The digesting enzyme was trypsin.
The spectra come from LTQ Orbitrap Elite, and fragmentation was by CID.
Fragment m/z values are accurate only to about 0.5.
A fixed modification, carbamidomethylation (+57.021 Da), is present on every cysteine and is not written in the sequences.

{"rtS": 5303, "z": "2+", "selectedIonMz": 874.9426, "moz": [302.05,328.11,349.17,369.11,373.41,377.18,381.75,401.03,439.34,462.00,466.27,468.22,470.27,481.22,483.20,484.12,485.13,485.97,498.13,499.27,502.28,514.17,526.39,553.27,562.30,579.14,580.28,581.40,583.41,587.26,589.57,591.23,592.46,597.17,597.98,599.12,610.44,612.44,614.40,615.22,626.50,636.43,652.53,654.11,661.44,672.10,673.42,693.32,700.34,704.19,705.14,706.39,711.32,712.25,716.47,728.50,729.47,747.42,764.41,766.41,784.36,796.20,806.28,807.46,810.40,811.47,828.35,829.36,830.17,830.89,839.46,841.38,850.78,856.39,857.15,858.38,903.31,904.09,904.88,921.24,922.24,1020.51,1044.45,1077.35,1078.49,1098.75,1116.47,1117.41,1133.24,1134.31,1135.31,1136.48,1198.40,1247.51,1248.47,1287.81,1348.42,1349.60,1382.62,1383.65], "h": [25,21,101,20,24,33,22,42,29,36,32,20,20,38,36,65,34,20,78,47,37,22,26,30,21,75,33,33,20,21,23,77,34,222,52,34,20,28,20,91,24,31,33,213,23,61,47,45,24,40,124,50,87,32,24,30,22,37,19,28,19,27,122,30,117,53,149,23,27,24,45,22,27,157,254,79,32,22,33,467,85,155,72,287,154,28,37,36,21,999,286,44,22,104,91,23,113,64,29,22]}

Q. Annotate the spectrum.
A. {"349.17": "y3", "591.23": "y5", "705.14": "y6", "806.28": "y7", "921.24": "y8", "1020.51": "y9", "1077.35": "y10", "1134.31": "y11", "1247.51": "y12", "1348.42": "y13", "302.05": "b3", "401.03": "b4", "615.22": "b6", "672.10": "b7", "828.35": "b9", "1044.45": "b11", "903.31": "y8-H2O", "1116.47": "y11-H2O", "484.12": "b5-H2O", "597.17": "b6-H2O", "654.11": "b7-H2O", "711.32": "b8-H2O", "810.40": "b9-H2O", "1382.62": "b14-H2O", "587.26": "a6", "597.98": "b6-H2O iso1", "712.25": "b8-H2O iso1", "807.46": "y7 iso1", "811.47": "b9-H2O iso1", "829.36": "b9 iso1", "922.24": "y8 iso1", "1078.49": "y10 iso1", "1135.31": "y11 iso1", "1248.47": "y12 iso1", "1349.60": "y13 iso1"}

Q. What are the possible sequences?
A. TAEVTLGGVDTNELSSR
Posterior probability: 99%

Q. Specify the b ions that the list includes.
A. b3, b4, b6, b7, b9 and b11.